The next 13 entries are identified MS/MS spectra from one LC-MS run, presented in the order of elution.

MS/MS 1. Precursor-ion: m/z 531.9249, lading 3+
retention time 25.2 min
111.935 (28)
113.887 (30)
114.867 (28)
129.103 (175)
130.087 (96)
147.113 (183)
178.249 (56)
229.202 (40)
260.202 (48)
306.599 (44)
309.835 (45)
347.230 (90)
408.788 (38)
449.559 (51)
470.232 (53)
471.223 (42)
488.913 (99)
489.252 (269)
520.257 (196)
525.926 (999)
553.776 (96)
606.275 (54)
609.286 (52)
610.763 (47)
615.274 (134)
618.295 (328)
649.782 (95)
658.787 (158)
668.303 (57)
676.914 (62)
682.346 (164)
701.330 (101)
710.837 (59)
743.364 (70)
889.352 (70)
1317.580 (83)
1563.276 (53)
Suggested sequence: ETKEETREEDSIK (confidence 0.99)
Modifications: none | Monoisotopic mass: 1592.7530 Da | Share of listed intensity explained: 69% | Taxon: Caenorhabditis elegans | Observed mass: 1592.753 Da
Identified fragments: y1-18 = 129.103, y1-17 = 130.087, y1 = 147.113, y2 = 260.202, y3 = 347.230, b4-18 = 470.232, y12(3+) = 488.913, y8(2+) = 489.252, parent-18(3+) = 525.926, y9(2+) = 553.776, y10-18(2+) = 609.286, b10-18(2+) = 615.274, y10(2+) = 618.295, b11-18(2+) = 658.787, y11(2+) = 682.346

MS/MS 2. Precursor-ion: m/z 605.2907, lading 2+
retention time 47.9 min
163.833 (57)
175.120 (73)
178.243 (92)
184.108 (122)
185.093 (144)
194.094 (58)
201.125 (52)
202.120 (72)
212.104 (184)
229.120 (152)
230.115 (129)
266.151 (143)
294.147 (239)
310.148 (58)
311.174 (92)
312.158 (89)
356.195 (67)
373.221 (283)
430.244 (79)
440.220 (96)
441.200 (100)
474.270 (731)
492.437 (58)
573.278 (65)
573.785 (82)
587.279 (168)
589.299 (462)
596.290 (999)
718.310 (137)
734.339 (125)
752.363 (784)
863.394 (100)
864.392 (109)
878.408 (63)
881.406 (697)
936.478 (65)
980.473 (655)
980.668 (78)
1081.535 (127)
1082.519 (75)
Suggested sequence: QTVEYDTPTR (confidence 0.99)
Modifications: none | Monoisotopic mass: 1208.5673 Da | Share of listed intensity explained: 75% | Taxon: Caenorhabditis elegans | Observed mass: 1208.567 Da
Identified fragments: y1 = 175.120, internal-TV = 201.125, a2 = 202.120, b2-18 = 212.104, internal-VE = 229.120, b2 = 230.115, b3-18 = 311.174, b3-17 = 312.158, y3-17 = 356.195, y3 = 373.221, b4-18 = 440.220, y4 = 474.270, y5 = 589.299, parent-18(2+) = 596.290, b6-18 = 718.310, y6 = 752.363, y7-18 = 863.394, y7-18 M+1 = 864.392, y7 = 881.406, y8 = 980.473

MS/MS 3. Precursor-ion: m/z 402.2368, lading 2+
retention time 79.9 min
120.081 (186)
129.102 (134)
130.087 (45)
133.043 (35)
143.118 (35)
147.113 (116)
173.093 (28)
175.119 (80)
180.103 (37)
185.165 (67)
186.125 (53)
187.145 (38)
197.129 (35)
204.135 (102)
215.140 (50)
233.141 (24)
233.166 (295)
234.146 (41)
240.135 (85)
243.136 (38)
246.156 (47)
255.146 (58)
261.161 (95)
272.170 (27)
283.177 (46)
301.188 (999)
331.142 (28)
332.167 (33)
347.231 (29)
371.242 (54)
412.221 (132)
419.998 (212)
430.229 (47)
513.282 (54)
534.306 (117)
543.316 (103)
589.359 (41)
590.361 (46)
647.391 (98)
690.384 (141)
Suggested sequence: IFLEPGK (confidence 0.99)
Modifications: none | Monoisotopic mass: 802.4589 Da | Share of listed intensity explained: 66% | Taxon: Caenorhabditis elegans | Observed mass: 802.459 Da
Identified fragments: imm. F = 120.081, y1-18 = 129.102, y1-17 = 130.087, y1 = 147.113, y2-18 = 186.125, y2 = 204.135, internal-LE-28 = 215.140, a2 = 233.166, internal-LE = 243.136, b2 = 261.161, y3-18 = 283.177, y3 = 301.188, y4-18 = 412.221, y4 = 430.229, y5 = 543.316, y6 = 690.384

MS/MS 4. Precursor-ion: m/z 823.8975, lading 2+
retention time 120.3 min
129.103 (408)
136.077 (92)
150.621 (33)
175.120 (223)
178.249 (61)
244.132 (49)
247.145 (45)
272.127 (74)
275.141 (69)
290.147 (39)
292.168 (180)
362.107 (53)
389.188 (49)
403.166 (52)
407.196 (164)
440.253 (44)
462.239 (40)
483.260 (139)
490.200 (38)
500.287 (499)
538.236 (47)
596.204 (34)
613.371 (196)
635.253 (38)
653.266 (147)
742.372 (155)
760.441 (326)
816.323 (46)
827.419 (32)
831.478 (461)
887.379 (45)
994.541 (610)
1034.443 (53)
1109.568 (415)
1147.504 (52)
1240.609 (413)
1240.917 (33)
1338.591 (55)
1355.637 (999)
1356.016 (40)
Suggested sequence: YKDMDYAFLPIDR (confidence 0.99)
Modifications: none | Monoisotopic mass: 1645.7810 Da | Share of listed intensity explained: 84% | Taxon: Caenorhabditis elegans | Observed mass: 1645.780 Da
Identified fragments: imm. Y = 136.077, y1 = 175.120, internal-KD = 244.132, b2-17 = 275.141, y2 = 290.147, b2 = 292.168, internal-DMD = 362.107, b3-18 = 389.188, b3 = 407.196, y4-17 = 483.260, internal-KDMD = 490.200, y4 = 500.287, b4 = 538.236, y5 = 613.371, b5-18 = 635.253, b5 = 653.266, y12(2+) = 742.372, y6 = 760.441, b6 = 816.323, y7 = 831.478, y8 = 994.541, b8 = 1034.443, y9 = 1109.568, y10 = 1240.609, y11 = 1355.637

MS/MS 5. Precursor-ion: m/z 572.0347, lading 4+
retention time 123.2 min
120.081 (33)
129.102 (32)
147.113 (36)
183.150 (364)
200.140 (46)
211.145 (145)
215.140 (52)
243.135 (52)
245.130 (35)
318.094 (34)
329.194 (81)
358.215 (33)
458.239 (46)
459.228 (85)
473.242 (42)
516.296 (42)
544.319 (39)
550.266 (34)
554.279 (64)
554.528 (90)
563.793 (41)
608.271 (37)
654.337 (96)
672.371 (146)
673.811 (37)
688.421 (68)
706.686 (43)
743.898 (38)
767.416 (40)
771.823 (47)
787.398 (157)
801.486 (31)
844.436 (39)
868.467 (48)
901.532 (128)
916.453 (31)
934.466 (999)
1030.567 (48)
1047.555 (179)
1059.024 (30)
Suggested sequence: APSDDLFDRLDTATLNDHLR (confidence 0.90)
Modifications: none | Monoisotopic mass: 2284.1084 Da | Share of listed intensity explained: 12% | Taxon: Caenorhabditis elegans | Observed mass: 2284.110 Da
Identified fragments: imm. F = 120.081, y19(4+) = 554.279, y19(4+) M+1 = 554.528, y5 = 654.337, b12(2+) = 673.811, y6 = 767.416, y7 = 868.467, y18(2+) = 1059.024

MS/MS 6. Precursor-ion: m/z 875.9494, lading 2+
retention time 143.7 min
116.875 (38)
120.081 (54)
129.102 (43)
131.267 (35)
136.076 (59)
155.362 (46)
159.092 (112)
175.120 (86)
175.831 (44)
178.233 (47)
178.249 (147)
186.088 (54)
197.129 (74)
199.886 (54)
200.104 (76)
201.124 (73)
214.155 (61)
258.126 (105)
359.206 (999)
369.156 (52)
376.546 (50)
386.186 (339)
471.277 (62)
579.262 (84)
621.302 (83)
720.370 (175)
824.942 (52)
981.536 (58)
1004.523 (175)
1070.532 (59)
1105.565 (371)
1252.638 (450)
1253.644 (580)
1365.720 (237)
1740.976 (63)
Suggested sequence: WAQIFTQGVVFDPSR (confidence 0.99)
Modifications: none | Monoisotopic mass: 1749.8839 Da | Share of listed intensity explained: 77% | Taxon: Caenorhabditis elegans | Observed mass: 1749.884 Da
Identified fragments: imm. F = 120.081, imm. W = 159.092, y1 = 175.120, internal-QG = 186.088, internal-AQ = 200.104, b2 = 258.126, y3 = 359.206, b3-17 = 369.156, b3 = 386.186, y5 = 621.302, y6 = 720.370, y9 = 1004.523, y10 = 1105.565, y11 = 1252.638, y11 M+1 = 1253.644, y12 = 1365.720

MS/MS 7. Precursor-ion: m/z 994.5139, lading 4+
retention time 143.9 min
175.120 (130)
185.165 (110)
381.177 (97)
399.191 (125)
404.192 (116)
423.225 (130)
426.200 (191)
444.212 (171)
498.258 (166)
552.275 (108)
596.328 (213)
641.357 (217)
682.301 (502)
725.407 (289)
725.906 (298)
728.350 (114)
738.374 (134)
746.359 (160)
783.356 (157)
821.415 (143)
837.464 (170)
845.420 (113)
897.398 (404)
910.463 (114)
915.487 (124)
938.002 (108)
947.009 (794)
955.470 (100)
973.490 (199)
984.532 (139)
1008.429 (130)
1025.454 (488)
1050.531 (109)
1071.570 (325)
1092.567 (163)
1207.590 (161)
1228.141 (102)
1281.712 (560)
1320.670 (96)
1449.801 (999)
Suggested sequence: VDTTVTEVQPPVEESVTATVPTSSAPAPISFAAVAAAAHR (confidence 0.90)
Modifications: none | Monoisotopic mass: 3974.0273 Da | Share of listed intensity explained: 62% | Observed mass: 3974.026 Da
Identified fragments: y1 = 175.120, b4-18 = 399.191, internal-PPVE = 423.225, internal-PTSSA = 444.212, b5-18 = 498.258, y6 = 596.328, y13(2+) = 641.357, y15(2+) = 725.407, y15(2+) M+1 = 725.906, b7-18 = 728.350, b7 = 746.359, y9 = 837.464, b8 = 845.420, y20-18(2+) = 938.002, y20(2+) = 947.009, b9-18 = 955.470, b9 = 973.490, y10 = 984.532, y11 = 1071.570, y13 = 1281.712, y15 = 1449.801

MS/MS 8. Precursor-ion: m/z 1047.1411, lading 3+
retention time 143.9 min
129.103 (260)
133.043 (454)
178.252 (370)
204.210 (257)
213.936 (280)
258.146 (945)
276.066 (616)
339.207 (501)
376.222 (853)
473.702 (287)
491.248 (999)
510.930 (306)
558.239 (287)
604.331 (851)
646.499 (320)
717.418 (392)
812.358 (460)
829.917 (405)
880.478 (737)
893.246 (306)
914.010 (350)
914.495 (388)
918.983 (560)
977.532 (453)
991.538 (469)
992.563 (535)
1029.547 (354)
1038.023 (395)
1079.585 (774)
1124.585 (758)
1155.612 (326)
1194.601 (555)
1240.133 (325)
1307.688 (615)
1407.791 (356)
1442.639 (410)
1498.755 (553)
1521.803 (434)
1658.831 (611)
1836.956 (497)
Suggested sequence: SGIC(cam)DENENMVTMHDVLDAQYLLDTQK (confidence 0.90)
Modifications: carbamidomethylation on C4 | Monoisotopic mass: 3138.3944 Da | Share of listed intensity explained: 48% | Taxon: Caenorhabditis elegans | Observed mass: 3138.401 Da
Identified fragments: y1-18 = 129.103, imm. C(cam) = 133.043, b3 = 258.146, internal-C(cam)D = 276.066, y3 = 376.222, y4 = 491.248, y5 = 604.331, y6 = 717.418, y14(2+) = 829.917, y7 = 880.478, y9 = 1079.585, y10 = 1194.601, y11 = 1307.688, y13 = 1521.803, y14 = 1658.831

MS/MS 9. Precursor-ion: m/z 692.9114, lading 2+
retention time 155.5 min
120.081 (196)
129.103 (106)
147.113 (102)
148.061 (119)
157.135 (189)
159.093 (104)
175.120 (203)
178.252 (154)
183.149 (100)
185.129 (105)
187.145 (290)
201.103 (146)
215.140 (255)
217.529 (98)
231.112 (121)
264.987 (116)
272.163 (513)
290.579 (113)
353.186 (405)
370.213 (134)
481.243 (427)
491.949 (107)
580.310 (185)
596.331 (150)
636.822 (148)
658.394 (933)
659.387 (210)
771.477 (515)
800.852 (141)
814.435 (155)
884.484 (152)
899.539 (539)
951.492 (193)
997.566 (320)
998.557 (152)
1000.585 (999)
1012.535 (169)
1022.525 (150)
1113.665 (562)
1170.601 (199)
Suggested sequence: TGILTQIGALLER (confidence 0.99)
Modifications: none | Monoisotopic mass: 1383.8086 Da | Share of listed intensity explained: 52% | Taxon: Caenorhabditis elegans | Observed mass: 1383.808 Da
Identified fragments: internal-AL-28 = 157.135, y1 = 175.120, internal-AL = 185.129, internal-LT-28 = 187.145, internal-LT = 215.140, b3 = 272.163, internal-QIGA = 370.213, y6 = 658.394, y7 = 771.477, y8 = 899.539, y9 = 1000.585, y10 = 1113.665

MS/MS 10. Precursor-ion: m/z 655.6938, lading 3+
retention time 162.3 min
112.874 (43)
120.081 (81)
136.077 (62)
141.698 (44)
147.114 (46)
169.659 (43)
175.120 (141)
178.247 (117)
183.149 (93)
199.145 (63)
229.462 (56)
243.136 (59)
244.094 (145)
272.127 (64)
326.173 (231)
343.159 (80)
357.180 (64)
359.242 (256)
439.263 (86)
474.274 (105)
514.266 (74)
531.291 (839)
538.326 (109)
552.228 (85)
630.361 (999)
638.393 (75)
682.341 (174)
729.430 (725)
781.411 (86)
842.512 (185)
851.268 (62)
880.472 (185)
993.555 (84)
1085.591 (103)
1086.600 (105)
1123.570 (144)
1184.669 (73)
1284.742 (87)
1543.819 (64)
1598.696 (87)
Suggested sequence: GGEPLDIVVNELVVGDIAR (confidence 0.99)
Modifications: none | Monoisotopic mass: 1964.0579 Da | Share of listed intensity explained: 79% | Taxon: Caenorhabditis elegans | Observed mass: 1964.060 Da
Identified fragments: y1 = 175.120, internal-VV = 199.145, internal-EL = 243.136, b3 = 244.094, internal-VGD = 272.127, internal-PLD = 326.173, internal-NEL = 357.180, y3 = 359.242, y4 = 474.274, y5-17 = 514.266, y5 = 531.291, internal-PLDIV = 538.326, y6 = 630.361, b7 = 682.341, y7 = 729.430, b8 = 781.411, y8 = 842.512, b9 = 880.472, y10 = 1085.591, y10 M+1 = 1086.600, b11 = 1123.570, y11 = 1184.669

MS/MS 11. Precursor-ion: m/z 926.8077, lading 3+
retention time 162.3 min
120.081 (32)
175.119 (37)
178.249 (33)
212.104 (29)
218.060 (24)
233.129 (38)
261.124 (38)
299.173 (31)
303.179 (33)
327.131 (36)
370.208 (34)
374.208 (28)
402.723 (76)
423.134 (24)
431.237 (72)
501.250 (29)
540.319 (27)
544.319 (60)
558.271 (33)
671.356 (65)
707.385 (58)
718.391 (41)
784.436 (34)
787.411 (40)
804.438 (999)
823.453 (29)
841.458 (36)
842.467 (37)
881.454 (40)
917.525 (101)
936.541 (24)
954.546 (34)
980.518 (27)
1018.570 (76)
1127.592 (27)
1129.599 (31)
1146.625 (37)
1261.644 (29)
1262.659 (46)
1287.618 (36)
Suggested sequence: IGIGAQMLGLAQGC(cam)FDQTIPYLQQR (confidence 0.99)
Modifications: carbamidomethylation on C14 | Monoisotopic mass: 2777.3993 Da | Share of listed intensity explained: 85% | Observed mass: 2777.401 Da
Identified fragments: imm. F = 120.081, y1 = 175.119, internal-GC(cam) = 218.060, internal-PY-28 = 233.129, internal-PY = 261.124, internal-GIGA = 299.173, y2 = 303.179, internal-LQQ = 370.208, internal-IPY = 374.208, y6(2+) = 402.723, internal-C(cam)FD = 423.134, y3 = 431.237, b6 = 540.319, y4 = 544.319, b7 = 671.356, y5 = 707.385, b8 = 784.436, y6-17 = 787.411, y6 = 804.438, b9-18 = 823.453, b9 = 841.458, b9 M+1 = 842.467, y7 = 917.525, b10-18 = 936.541, b10 = 954.546, y8 = 1018.570, y9-17 = 1129.599, y9 = 1146.625, y10 = 1261.644

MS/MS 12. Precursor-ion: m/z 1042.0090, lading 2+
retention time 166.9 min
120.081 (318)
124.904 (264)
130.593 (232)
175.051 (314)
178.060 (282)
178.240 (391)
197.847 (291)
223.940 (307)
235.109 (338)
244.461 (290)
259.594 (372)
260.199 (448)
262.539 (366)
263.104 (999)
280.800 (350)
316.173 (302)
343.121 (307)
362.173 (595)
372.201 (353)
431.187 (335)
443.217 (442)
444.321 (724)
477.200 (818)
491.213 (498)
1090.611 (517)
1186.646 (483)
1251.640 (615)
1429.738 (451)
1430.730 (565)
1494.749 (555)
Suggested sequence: FDVDLDQC(cam)GTM(ox)ILDALIK (confidence 0.90)
Modifications: carbamidomethylation on C8 and oxidation on M11 | Monoisotopic mass: 2082.0013 Da | Share of listed intensity explained: 43% | Taxon: Caenorhabditis elegans | Observed mass: 2082.003 Da
Identified fragments: imm. F = 120.081, a2 = 235.109, y2 = 260.199, b2 = 263.104, b3 = 362.173, internal-DVDL = 443.217, y4 = 444.321, b4 = 477.200, y13-64 = 1429.738, y13-64 M+1 = 1430.730

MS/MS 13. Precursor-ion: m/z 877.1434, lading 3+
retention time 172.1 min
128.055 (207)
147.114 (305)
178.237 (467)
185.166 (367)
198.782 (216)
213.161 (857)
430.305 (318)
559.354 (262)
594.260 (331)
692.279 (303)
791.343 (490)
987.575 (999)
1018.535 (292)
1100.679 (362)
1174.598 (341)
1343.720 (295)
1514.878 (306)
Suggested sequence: VLIPDM(ox)GFQVGIDQIDTVIEGILK (confidence 0.90)
Modifications: oxidation on M6 | Monoisotopic mass: 2628.4084 Da | Share of listed intensity explained: 51% | Taxon: Caenorhabditis elegans | Observed mass: 2628.408 Da
Identified fragments: y1 = 147.114, a2 = 185.166, b2 = 213.161, y4 = 430.305, y5 = 559.354, internal-PDM(ox)GFQ = 692.279, y9 = 987.575

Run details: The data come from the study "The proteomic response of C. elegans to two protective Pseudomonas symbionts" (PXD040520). The sample derives from Caenorhabditis elegans. Conditions of this sample: material: whole body; genotype: wild type; treatment: Pseudomonas lurida MYb11; time: 12 h post L4 (young adult); medium: peptone-free medium plates. Peptides were produced with trypsin as the protease. Acquisition: HCD on Orbitrap Fusion Lumos.